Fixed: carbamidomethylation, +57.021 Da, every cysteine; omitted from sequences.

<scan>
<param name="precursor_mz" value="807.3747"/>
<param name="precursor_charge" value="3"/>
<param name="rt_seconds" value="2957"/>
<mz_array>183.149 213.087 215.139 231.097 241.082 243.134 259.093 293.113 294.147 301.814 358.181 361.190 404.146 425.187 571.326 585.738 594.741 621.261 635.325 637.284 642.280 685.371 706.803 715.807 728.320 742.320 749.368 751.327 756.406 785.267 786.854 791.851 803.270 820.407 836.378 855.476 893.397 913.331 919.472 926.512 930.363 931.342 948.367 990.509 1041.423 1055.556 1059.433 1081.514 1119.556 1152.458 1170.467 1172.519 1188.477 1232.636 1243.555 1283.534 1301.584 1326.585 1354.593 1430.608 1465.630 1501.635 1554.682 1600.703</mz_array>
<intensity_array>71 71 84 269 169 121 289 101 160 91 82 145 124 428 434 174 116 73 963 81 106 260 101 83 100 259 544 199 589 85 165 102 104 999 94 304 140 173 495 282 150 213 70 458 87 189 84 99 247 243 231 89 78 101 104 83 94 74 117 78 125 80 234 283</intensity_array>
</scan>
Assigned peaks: {"820.407": "y7+", "635.325": "y5+", "756.406": "y7-CH4SO+", "749.368": "y6+", "919.472": "y8+", "990.509": "y9+", "571.326": "y5-CH4SO+", "425.187": "y3+", "855.476": "y8-CH4SO+", "259.093": "b2+", "1600.703": "b13+", "926.512": "y9-CH4SO+", "231.097": "a2+", "685.371": "y6-CH4SO+", "742.320": "b12-H2O++", "1119.556": "y10+", "1170.467": "b9-H2O+", "931.342": "b7+", "751.327": "b12++", "1055.556": "y10-CH4SO+", "585.738": "b9-H2O++", "913.331": "b7-H2O+", "241.082": "b2-H2O+", "294.147": "y2+", "361.190": "y3-CH4SO+", "893.397": "b15++", "404.146": "b3-H2O+", "243.134": "internal EL", "594.741": "b9++", "642.280": "b10-H2O++", "791.851": "b13-H2O++", "706.803": "b11-H2O++", "293.113": "internal EY", "1232.636": "y11+", "1081.514": "y18++", "836.378": "b14++", "1041.423": "b8-H2O+", "785.267": "b6-H2O+", "215.139": "internal EL-CO", "1059.433": "b8+", "715.807": "b11++", "1501.635": "b12+", "1430.608": "b11+", "1188.477": "b9+"}
Interpretation: EEYEDHQKELEAVANPIMM(+15.99)K - highly likely
PTMs: oxidation on M19
Calculated mass: 2419.1036 Da
Precursor mass error: -0.5 ppm
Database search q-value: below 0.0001
Observed mass: 2419.102 Da
Stretches of unproven order: Y3-Q7, P16-I17, M19-K20

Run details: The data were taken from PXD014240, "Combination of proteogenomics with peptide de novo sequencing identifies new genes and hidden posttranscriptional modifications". Origin (species): Sordaria macrospora. Peptides were generated by digestion with trypsin.